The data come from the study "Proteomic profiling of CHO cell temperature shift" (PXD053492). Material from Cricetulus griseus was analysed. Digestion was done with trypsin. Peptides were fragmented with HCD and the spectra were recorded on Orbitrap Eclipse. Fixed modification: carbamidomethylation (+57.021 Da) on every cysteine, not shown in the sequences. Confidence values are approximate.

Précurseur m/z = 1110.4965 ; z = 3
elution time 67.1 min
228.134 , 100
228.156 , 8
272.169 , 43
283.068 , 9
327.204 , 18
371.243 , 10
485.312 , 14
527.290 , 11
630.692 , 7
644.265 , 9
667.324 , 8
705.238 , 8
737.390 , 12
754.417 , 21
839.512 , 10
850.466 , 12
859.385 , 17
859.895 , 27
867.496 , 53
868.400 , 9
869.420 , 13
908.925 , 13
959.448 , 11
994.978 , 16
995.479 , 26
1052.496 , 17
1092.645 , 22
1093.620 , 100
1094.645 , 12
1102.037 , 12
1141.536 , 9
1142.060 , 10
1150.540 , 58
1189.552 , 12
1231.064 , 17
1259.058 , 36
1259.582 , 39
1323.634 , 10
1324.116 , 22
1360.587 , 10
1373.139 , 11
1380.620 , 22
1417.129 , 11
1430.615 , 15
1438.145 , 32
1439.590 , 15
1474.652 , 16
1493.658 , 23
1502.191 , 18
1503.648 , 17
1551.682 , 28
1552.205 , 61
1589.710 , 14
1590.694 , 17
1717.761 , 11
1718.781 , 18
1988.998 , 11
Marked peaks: y2 +PR 272.169, y3 +V 371.243, y7 868.400, y10 +GTY 1189.552, y12 +GN 1360.587, y13 +N 1474.652, y15 +KD 1717.761, y15^2 859.385, y16^2 +V 908.925, y17^2 +T 959.448, y18^2 +A 994.978, y21^2 +PVD 1150.540, y23^2 +GC 1259.058, y25^2 +NE 1380.620, y26^2 +D 1438.145, y28^2 +VQ 1551.682, b2 +VQ 228.134, b3 +V 327.204, y21-H2O^2 1141.536, y27-NH3^2 1493.658, y18^2 M+1 995.479
Matches:
* VQVQDNEGCPVDATVKDNGNGTYSCSYVPR, probability 99%
Mods: only the fixed ones | Elemental formula: C137H213N41O52S2 | Share of listed intensity explained: 43% | Bonds covered: 16 of 29 | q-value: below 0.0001 | Order not fixed by the main ion series: V1-Q2, N6-E7, G8-C9, P10-D12, K16-D17, G19-N20, G21-Y23, S24-Y27, P29-R30